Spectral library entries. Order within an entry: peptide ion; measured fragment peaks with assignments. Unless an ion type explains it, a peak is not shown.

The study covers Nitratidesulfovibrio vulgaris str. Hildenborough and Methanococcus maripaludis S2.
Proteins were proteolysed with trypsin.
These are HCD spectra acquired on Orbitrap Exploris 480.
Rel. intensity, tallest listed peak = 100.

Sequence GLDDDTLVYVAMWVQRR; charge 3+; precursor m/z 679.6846
{104.053, 4} immonium M
{136.076, 7} immonium Y
{143.118, 79} a2
{171.114, 20} b2
{175.120, 9} y1
{201.124, 9} LD-CO internal
{215.139, 6} TL internal
{229.118, 5} LD internal
{286.139, 6} b3
{604.825, 12} y9^2
{654.358, 16} y10^2
{710.903, 15} y11^2
{761.427, 30} y12^2
{818.940, 21} y13^2
{876.454, 33} y14^2
{924.964, 8} y15-H2O^2
{933.968, 100} y15^2
Assignment confidence: 99%